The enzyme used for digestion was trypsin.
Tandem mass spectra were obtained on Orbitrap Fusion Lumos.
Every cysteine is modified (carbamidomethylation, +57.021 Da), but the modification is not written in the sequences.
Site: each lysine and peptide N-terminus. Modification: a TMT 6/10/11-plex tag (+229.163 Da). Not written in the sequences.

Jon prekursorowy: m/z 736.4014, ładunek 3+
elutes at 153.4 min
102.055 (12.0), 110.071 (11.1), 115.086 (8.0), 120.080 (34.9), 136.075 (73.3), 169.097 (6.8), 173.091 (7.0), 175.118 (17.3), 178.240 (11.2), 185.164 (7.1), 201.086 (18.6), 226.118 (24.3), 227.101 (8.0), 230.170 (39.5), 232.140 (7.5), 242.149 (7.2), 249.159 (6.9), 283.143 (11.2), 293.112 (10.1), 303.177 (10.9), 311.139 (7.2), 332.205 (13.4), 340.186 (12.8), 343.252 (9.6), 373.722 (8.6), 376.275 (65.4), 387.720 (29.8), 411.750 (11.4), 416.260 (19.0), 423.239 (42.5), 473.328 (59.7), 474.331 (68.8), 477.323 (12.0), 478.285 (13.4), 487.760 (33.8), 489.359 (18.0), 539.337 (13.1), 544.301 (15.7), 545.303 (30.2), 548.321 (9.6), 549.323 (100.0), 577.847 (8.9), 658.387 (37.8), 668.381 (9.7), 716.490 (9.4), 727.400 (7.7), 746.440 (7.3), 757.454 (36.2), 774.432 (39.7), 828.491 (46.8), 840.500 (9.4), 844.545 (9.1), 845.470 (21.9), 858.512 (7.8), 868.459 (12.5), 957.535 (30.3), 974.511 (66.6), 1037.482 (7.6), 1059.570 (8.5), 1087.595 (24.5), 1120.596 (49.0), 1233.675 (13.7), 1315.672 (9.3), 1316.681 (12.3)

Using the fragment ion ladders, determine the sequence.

For the precursor at m/z 736.4014 in charge state 3+, the neutral mass is 2206.182 Da.

y ions in order from the C-terminus, measured from water plus a proton (19.018):
y1 175.118: +156.100 = R
y2 303.177: +128.059 = Q
y3 416.260: +113.083 = L/I
y4 545.303: +129.043 = E
y5 658.387: +113.084 = L/I
y6 757.454: +99.067 = V
y7 828.491: +71.037 = A
y8 957.535: +129.044 = E
y9 1120.596: +163.061 = Y
y10 1233.675: +113.079 = L/I
Step from the final y ion to the whole peptide (MH+): 973.51 = a gap, left open

b ladder as read from the N-terminus, with a proton (1.007) as the base:
b2 478.285: +477.278 = possibly F + T, after taking off the terminal +229.16
b3 549.323: +71.038 = A
b5 774.432: +225.109 = possibly P + Q
b6 845.470: +71.038 = A
b7 974.511: +129.041 = E
b8 1087.595: +113.084 = L/I

Partial sequence: <477.278>A<225.109>AELYEAVLELQR. Each L may be isoleucine.

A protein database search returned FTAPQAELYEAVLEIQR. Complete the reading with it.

477.278 = (tmt)-FT (calculated 477.279)
225.109 = PQ (calculated 225.111)
The peptide's calculated mass is 2206.184 Da.

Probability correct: 99%
Fragment ions: 102.06 -> Imm-E; 120.08 -> Imm-F; 136.08 -> Imm-Y; 169.10 -> int. AP; 173.09 -> int. TA; 175.12 -> y1; 201.09 -> int. AE; 226.12 -> int. PQ; 230.17 -> intact tag; 242.15 -> int. IQ; 293.11 -> int. YE; 303.18 -> y2; 416.26 -> y3; 478.29 -> b2; 545.30 -> y4; 549.32 -> b3; 658.39 -> y5; 746.44 -> a5; 757.45 -> y6; 774.43 -> b5; 828.49 -> y7; 845.47 -> b6; 957.54 -> y8; 974.51 -> b7; 1087.60 -> b8; 1120.60 -> y9; 1233.68 -> y10